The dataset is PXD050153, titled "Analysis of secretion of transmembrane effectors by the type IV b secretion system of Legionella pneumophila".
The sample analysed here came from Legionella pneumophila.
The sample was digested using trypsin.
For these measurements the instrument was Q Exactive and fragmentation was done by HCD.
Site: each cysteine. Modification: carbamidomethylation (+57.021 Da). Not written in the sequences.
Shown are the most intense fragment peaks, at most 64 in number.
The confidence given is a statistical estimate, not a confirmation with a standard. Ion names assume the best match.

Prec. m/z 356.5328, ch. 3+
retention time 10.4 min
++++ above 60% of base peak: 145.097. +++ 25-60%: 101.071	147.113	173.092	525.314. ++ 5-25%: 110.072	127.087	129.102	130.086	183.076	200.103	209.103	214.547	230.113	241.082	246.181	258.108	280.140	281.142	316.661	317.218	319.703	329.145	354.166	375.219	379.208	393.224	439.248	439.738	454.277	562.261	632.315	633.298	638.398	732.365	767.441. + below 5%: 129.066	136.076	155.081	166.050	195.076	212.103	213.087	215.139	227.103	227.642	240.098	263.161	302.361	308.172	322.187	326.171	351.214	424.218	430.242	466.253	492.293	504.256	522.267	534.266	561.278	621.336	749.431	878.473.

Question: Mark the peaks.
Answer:
145.097 a2
147.113 y1
173.092 b2
525.314 y5
101.071 immonium Q
129.102 y1-18
439.248 y8-18^2
130.086 y1-17
638.398 y6
767.441 y7
439.738 y8-17^2
110.072 immonium H
317.218 y3
200.103 int. AQ
454.277 y4
209.103 int. AH
375.219 y7-18^2
280.140 int. AHA
246.181 y2
379.208 int. AHAV
258.108 int. QE
230.113 int. QE-28
393.224 int. IAHA
329.145 int. AQE
319.703 y6^2
240.098 int. QE-18
155.081 b2-18
227.642 y4^2
308.172 int. HAV
263.161 y5^2
322.187 int. IAH
749.431 y7-18
878.473 y8-17

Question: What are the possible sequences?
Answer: TAQEIAHAVK
Reliability: 99%
Close rivals: none close

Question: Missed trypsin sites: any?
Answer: There are none.